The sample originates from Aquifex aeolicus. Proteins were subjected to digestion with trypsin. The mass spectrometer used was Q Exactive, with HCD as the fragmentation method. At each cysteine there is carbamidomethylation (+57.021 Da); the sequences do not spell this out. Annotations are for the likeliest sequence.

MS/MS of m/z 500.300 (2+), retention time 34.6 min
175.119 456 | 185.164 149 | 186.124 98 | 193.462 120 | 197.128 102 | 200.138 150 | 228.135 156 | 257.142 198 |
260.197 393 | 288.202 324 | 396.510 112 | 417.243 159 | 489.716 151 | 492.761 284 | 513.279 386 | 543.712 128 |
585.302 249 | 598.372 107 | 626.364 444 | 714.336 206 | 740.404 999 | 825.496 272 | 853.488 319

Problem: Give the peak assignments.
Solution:
m/z 260.197: y2
m/z 513.279: b4
m/z 257.142: b4(2+)
m/z 626.364: b5
m/z 740.404: b6
m/z 853.488: b7
m/z 825.496: a7
m/z 200.138: VQ-28 internal
m/z 228.135: VQ internal

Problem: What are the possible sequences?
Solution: REVQLNIK
ID confidence: fairly high, 95%
Alternative assignments: none in contention

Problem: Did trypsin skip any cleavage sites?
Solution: It contains 1, located after R1.

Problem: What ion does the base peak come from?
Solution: Peak m/z 740.404 -> b6: the first 6 residues (REVQLN), charge 1+.

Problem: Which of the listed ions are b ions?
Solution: b4, b5, b6 and b7.

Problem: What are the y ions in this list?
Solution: y2.